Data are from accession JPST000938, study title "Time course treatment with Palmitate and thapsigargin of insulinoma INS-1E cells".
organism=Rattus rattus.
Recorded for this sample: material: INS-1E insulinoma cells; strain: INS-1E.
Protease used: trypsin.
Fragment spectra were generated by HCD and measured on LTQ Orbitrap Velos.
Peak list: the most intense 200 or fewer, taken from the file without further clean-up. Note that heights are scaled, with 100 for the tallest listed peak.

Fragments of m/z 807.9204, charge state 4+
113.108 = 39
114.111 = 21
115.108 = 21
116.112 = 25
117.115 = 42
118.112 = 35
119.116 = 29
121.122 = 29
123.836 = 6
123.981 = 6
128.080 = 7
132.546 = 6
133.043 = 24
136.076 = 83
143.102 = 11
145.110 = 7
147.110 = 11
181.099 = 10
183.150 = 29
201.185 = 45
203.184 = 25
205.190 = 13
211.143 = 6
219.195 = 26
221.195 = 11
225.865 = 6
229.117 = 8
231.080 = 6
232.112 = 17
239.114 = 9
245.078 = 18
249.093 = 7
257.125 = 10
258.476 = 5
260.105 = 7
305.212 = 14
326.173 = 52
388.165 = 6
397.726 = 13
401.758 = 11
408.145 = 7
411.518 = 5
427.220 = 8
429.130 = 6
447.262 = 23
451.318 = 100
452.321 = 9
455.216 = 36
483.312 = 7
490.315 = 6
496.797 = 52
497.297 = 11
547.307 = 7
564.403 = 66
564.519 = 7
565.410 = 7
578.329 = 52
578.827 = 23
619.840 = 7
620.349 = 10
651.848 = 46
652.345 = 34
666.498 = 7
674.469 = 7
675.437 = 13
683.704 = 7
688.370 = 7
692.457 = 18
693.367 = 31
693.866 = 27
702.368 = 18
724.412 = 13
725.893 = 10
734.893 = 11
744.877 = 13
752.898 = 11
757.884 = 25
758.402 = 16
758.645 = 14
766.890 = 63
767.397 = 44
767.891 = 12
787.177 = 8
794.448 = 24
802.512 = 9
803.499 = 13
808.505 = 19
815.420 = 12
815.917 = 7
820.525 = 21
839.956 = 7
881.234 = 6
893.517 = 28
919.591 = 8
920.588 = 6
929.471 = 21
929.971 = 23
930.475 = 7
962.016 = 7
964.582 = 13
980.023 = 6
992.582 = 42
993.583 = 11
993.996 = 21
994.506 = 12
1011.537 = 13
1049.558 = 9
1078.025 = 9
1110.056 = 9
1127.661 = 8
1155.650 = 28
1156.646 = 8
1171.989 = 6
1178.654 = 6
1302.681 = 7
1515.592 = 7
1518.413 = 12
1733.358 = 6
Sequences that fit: {"[+304.2054]-RGFEVVYM[+15.9949]TEPIDEYC[+57.0215]VQQLK[+304.2054]": 0.99}
Mods: an iTRAQ 8-plex tag on the N-terminus, oxidation on M8, carbamidomethylation on C16 and an iTRAQ 8-plex tag on K21 | Molecular formula: C130[13C]14H226N34[15N]2O43S2 | Precursor error: +2.1 ppm | Matched intensity: 76% | Order not fixed by the main ion series: R1-E4, I12-D13, Y15-C16
Labelled peaks:
- tag reporter, 113.108
- tag reporter, 114.111
- tag reporter, 115.108
- tag reporter, 116.112
- tag reporter, 117.115
- tag reporter, 118.112
- tag reporter, 119.116
- tag reporter, 121.122
- immonium C(cam), 133.043
- immonium Y, 136.076
- internal-PI-CO, 183.150
- internal-PI, 211.143
- internal-EV, 229.117
- internal-M[+15.9949]T-H2O, 231.080
- internal-C[+57.0215]V-CO, 232.112
- internal-DE, 245.078
- internal-M[+15.9949]T, 249.093
- internal-QQ, 257.125
- internal-C[+57.0215]V, 260.105
- whole tag, 305.212
- internal-PID, 326.173
- internal-C[+57.0215]VQ, 388.165
- b4(2+), 397.726
- internal-DEY, 408.145
- b5(2+), 447.262
- y1, 451.318
- y1 13C, 452.321
- internal-EPID, 455.216
- b6(2+), 496.797
- b6(2+) 13C, 497.297
- y2, 564.403
- y2 13C, 565.410
- b7(2+), 578.329
- b7(2+) 13C, 578.827
- b8(2+), 651.848
- b8(2+) 13C, 652.345
- y3-NH3, 675.437
- y3, 692.457
- b9-H2O(2+), 693.367
- b9-H2O(2+) 13C, 693.866
- b9(2+), 702.368
- b10-H2O(2+), 757.884
- b10(2+), 766.890
- b10(2+) 13C, 767.397
- b10(2+) 13C2, 767.891
- b4, 794.448
- y4-H2O, 802.512
- y4-NH3, 803.499
- b11(2+), 815.420
- b11(2+) 13C, 815.917
- y4, 820.525
- y11-H2O(2+), 839.956
- b5, 893.517
- y5, 919.591
- y5 13C, 920.588
- b13(2+), 929.471
- b13(2+) 13C, 929.971
- b13(2+) 13C2, 930.475
- a6, 964.582
- b6, 992.582
- b6 13C, 993.583
- b14(2+), 993.996
- b14(2+) 13C, 994.506
- a7, 1127.661
- b7, 1155.650
- b7 13C, 1156.646
- b8, 1302.681